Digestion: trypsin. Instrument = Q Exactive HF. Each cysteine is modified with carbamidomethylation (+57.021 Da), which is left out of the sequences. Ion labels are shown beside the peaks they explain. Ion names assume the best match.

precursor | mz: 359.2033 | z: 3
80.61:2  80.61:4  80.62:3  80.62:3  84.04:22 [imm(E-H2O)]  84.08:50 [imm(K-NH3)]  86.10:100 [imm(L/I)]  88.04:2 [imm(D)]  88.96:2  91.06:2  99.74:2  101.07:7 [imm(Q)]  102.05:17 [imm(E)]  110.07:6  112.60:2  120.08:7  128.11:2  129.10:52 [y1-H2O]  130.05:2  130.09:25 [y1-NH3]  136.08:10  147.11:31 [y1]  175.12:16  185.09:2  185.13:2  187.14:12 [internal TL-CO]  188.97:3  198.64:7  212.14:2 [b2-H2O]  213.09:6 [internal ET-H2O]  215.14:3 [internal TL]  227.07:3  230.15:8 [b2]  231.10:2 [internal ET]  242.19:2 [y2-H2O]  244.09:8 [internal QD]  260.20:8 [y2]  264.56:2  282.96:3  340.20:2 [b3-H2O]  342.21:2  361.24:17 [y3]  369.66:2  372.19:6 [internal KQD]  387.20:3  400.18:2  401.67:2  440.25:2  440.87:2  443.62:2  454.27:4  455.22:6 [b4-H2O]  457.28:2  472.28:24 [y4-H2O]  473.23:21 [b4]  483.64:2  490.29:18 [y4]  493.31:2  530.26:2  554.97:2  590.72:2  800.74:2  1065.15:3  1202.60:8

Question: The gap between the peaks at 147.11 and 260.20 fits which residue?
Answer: The distance between the peaks is 113.09, which fits the residue mass of leucine or isoleucine (L/I), 113.08.

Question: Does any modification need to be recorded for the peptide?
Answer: None to report.

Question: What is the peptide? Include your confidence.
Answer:
* TKQDLETLK (near certain)

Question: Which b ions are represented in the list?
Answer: b2 and b4.

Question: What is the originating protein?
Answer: Endoplasmic reticulum transmembrane protein (Q15ET3), residues 194 to 202; the same sequence is also encoded elsewhere (other genes: 1).

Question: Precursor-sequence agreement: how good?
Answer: Against the calculated m/z of 359.2046, the error is -3.7 ppm.

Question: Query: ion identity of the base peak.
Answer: mz=86.10; ion=imm(L/I); description=the immonium ion of leucine or isoleucine